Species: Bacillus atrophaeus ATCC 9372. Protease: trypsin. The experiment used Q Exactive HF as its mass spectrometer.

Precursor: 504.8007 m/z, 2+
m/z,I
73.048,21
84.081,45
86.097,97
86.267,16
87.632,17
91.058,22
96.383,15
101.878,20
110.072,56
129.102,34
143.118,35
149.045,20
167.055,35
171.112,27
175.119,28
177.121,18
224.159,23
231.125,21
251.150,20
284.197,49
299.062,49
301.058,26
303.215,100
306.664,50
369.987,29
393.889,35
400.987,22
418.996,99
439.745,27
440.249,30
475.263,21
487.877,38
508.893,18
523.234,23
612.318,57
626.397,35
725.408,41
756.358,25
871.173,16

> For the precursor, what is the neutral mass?
The value is 1007.587 Da, the product of (m/z − 1.00728) and 2.

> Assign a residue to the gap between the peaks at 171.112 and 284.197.
For a gap of 113.085, the match is leucine or isoleucine (L/I), with residue mass 113.084.

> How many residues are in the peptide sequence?
Peptide length = 9 residues.

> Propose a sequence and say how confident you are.
GIIIHGDKR (0.99)

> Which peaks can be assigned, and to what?
175.119: y1+
303.215: y2+
475.263: y4+
612.318: y5+
306.664: y5++
725.408: y6+
171.112: b2+
284.197: b3+
143.118: a2+
251.150: int(IH)
84.081: imm(K-NH3)
86.097: imm(L/I)
110.072: imm(H)

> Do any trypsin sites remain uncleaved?
Number missed: 1, directly after K8.

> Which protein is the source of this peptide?
Riboflavin biosynthesis protein (BATR1942_06140, A0ABM5LWB9), residues 194 to 202.

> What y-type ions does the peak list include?
y1, y2, y4, y5 and y6.